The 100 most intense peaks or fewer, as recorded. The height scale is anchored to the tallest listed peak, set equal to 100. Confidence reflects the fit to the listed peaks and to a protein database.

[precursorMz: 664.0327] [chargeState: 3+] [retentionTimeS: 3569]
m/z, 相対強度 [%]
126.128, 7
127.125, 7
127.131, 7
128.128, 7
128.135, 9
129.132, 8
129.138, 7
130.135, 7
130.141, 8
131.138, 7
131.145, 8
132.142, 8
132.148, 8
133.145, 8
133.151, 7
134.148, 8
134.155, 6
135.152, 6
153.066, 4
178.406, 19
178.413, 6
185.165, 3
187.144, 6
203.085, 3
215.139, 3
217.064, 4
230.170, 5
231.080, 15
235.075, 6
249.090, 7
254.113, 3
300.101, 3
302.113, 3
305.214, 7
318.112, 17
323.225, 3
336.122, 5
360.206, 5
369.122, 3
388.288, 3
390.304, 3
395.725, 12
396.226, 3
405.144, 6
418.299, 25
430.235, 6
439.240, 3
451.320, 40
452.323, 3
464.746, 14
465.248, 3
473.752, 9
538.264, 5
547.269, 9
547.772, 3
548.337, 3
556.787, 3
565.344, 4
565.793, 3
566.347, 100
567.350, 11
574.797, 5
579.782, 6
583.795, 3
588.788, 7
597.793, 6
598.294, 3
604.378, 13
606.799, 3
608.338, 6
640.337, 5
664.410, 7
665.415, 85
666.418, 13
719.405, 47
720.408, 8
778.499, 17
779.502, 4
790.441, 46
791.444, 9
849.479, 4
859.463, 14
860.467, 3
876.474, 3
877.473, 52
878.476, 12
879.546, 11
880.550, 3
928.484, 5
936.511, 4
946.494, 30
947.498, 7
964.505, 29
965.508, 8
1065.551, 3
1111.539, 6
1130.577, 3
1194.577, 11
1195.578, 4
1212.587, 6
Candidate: [+304.2071]-IWDASSM[+15.9949]TLVDK[+304.2071]
Confidence in the match: confident, 99%
Close rivals: none
Modified residues: a TMTpro tag on the N-terminus, oxidation on M7 and a TMTpro tag on K12
Monoisotopic mass: 1989.0738 Da
Precursor mass error: +1.2 ppm
Share of listed intensity explained: 71%
Bond coverage: 10 of 11
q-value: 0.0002
Source protein: Protein NEDD1 (NEDD1, Q8NHV4)
Order not shown by the fragments: L9-V10
Peak assignments: 126.128 [reporter], 127.125 [reporter], 127.131 [reporter], 128.128 [reporter], 128.135 [reporter], 129.132 [reporter], 129.138 [reporter], 130.135 [reporter], 130.141 [reporter], 131.138 [reporter], 131.145 [reporter], 132.142 [reporter], 132.148 [reporter], 133.145 [reporter], 133.151 [reporter], 134.148 [reporter], 134.155 [reporter], 135.152 [reporter], 187.144 [internal TL-CO], 215.139 [internal TL], 217.064 [internal SM[+15.9949]-H2O], 231.080 [internal M[+15.9949]T-H2O], 235.075 [internal SM[+15.9949]], 249.090 [internal M[+15.9949]T], 302.113 [internal WD], 305.214 [cleaved tag], 318.112 [internal SM[+15.9949]T-H2O], 336.122 [internal SM[+15.9949]T], 390.304 [a1], 418.299 [b1], 451.320 [y1], 452.323 [y1 isotope], 548.337 [y2-H2O], 566.347 [y2], 567.350 [y2 isotope], 604.378 [b2], 719.405 [b3], 720.408 [b3 isotope], 778.499 [y4], 779.502 [y4 isotope], 790.441 [b4], 791.444 [b4 isotope], 849.479 [a5], 859.463 [b5-H2O], 860.467 [b5-H2O isotope], 877.473 [b5], 878.476 [b5 isotope], 879.546 [y5], 880.550 [y5 isotope], 936.511 [a6], 946.494 [b6-H2O], 947.498 [b6-H2O isotope], 964.505 [b6], 965.508 [b6 isotope], 1111.539 [b7], 1194.577 [b8-H2O], 1195.578 [b8-H2O isotope], 1212.587 [b8]

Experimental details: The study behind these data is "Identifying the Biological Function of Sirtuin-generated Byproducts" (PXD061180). The sample is from Homo sapiens. Experimental condition: strain: HCT116; material: cell lysate; extract: soluble fraction after 48-58 °C heat gradient; multiplexed treatments: water control, O-acetyl-ADP-ribose, ADP-ribose, nicotinamide, NAD, AMP (1 mM each). Enzyme: trypsin. The fragmentation method was HCD, and the measurements were made on Orbitrap Fusion Lumos.